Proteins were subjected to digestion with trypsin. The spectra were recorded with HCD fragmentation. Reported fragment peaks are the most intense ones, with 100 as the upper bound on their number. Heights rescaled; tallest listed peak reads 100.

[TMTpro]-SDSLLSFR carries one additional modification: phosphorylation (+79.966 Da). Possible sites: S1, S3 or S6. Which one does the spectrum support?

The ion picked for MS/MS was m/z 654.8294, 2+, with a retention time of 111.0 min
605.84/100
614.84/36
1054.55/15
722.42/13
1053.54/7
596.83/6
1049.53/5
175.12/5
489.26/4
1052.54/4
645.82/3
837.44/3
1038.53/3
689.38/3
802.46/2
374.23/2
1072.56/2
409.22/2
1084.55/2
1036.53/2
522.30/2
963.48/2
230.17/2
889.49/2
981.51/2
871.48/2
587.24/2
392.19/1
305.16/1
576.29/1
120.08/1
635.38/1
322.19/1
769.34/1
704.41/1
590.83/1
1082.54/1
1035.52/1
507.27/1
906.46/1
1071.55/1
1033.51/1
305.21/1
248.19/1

It is S1, and not S3, that fits b2 at 587.24, y6 at 722.42 and y7 at 837.44. Checked against y3 at 409.22, y6 at 722.42 and y7 at 837.44: S1 fits, no fit for S6. The modification lies on S1, hence [TMTpro]-S[Phospho]DSLLSFR.

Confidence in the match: 0.99
Fragment assignments: 120.08 -> immonium F | 175.12 -> y1 | 305.16 -> y2-NH3 | 305.21 -> whole tag | 322.19 -> y2 | 392.19 -> y3-NH3 | 409.22 -> y3 | 489.26 -> b2-H3PO4 | 522.30 -> y4 | 576.29 -> b3-H3PO4 | 587.24 -> b2 | 605.84 -> precursor-H3PO4^2 | 635.38 -> y5 | 645.82 -> precursor-H2O^2 | 689.38 -> b4-H3PO4 | 704.41 -> y6-H2O | 722.42 -> y6 | 769.34 -> b4-H2O | 802.46 -> b5-H3PO4 | 837.44 -> y7 | 889.49 -> b6-H3PO4